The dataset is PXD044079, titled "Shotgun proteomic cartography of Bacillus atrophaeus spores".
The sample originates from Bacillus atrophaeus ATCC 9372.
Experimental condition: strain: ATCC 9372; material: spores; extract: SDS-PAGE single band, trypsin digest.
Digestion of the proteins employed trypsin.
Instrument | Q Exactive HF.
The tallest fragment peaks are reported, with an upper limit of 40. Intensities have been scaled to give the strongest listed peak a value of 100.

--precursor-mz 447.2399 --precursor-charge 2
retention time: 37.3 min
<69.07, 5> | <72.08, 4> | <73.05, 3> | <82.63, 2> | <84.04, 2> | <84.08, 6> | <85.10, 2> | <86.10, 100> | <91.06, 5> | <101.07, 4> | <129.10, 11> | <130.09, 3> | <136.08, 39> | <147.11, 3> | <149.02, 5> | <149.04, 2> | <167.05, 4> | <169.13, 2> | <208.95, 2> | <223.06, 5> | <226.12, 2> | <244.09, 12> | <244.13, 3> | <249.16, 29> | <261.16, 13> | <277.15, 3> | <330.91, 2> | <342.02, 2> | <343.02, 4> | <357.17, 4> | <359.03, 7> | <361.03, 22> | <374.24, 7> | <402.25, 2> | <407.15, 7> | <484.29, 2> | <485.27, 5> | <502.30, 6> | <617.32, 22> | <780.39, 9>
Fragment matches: 147.11 -> y1, 261.16 -> y2, 374.24 -> y3, 502.30 -> y4, 617.32 -> y5, 780.39 -> y6, 277.15 -> b2, 129.10 -> y1-H2O, 130.09 -> y1-NH3, 244.13 -> y2-NH3, 484.29 -> y4-H2O, 485.27 -> y4-NH3, 249.16 -> a2, 244.09 -> int. DQ, 357.17 -> int. DQL, 407.15 -> int. YDQ, 84.04 -> imm Q-NH3, 84.08 -> imm K-NH3, 86.10 -> imm L/I, 101.07 -> imm Q, 136.08 -> imm Y
Suggested sequence: IYDQLNK (almost certain)
Mods: none
Formula: C40H64N10O13
Monoisotopic mass: 892.4654 Da
Mass error: -0.2 ppm
Explained intensity: 78%
Bond coverage: 6 of 6
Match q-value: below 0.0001
Organism: Bacillus atrophaeus
Neutral mass: 892.465 Da